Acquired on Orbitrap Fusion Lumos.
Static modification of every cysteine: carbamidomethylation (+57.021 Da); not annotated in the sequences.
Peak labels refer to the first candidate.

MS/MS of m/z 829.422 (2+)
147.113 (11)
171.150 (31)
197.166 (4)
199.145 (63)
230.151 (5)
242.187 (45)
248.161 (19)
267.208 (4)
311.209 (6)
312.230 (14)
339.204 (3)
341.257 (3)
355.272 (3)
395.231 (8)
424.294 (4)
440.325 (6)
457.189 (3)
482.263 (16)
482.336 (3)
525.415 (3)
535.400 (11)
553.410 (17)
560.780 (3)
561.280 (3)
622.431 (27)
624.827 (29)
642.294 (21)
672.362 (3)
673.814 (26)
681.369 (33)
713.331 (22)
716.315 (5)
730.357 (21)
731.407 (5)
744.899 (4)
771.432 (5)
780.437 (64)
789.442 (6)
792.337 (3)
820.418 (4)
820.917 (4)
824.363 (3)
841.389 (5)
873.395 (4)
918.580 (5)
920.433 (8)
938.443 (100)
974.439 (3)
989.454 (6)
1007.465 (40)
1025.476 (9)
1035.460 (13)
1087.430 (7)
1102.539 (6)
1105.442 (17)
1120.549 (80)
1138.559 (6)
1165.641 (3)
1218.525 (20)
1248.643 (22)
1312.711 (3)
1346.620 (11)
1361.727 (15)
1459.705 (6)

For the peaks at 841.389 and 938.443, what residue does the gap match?
The interval measures 97.054 and matches proline (P), residue mass 97.053.

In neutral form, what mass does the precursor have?
1656.829 Da, calculated as (m/z − 1.00728) × 2.

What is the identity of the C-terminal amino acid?
K, lysine.

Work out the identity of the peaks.
y1 (147.113) | y2 (248.161) | y3 (395.231) | y4 (482.263) | y5 (642.294) | y6 (713.331) | y7 (841.389) | y8 (938.443) | y9 (1105.442) | y10 (1218.525) | y11 (1346.620) | y11^2 (673.814) | y12 (1459.705) | y12^2 (730.357) | b2 (199.145) | b3 (312.230) | b4 (440.325) | b5 (553.410) | y2-H2O (230.151) | y7-NH3 (824.363) | y8-H2O (920.433) | y9-H3PO4 (1007.465) | y9-H2O (1087.430) | y10-H3PO4 (1120.549) | y10-H3PO4^2 (560.780) | y11-H3PO4 (1248.643) | y11-H3PO4^2 (624.827) | y12-H3PO4 (1361.727) | y12-H3PO4^2 (681.369) | b5-H2O (535.400) | b6-H3PO4 (622.431) | b9-H3PO4 (918.580) | b11-H3PO4 (1165.641) | b12-H3PO4 (1312.711) | a2 (171.150) | a5 (525.415) | prec-H3PO4^2 (780.437) | prec-H2O^2 (820.418) | prec-NH3^2 (820.917) | IK internal (242.187) | VIK internal (341.257) | IKL internal (355.272) | PQAC internal (457.189) | y10-H3PO4^2 isotope (561.280)

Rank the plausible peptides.
VVIKLS(+79.97)PQACSFTK (99%)

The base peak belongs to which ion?
Identity of m/z 938.443: y8 - the last 8 residues (PQACSFTK), charge 1+.

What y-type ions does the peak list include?
y1, y2, y3, y4, y5, y6, y7, y8, y9, y10, y11 and y12.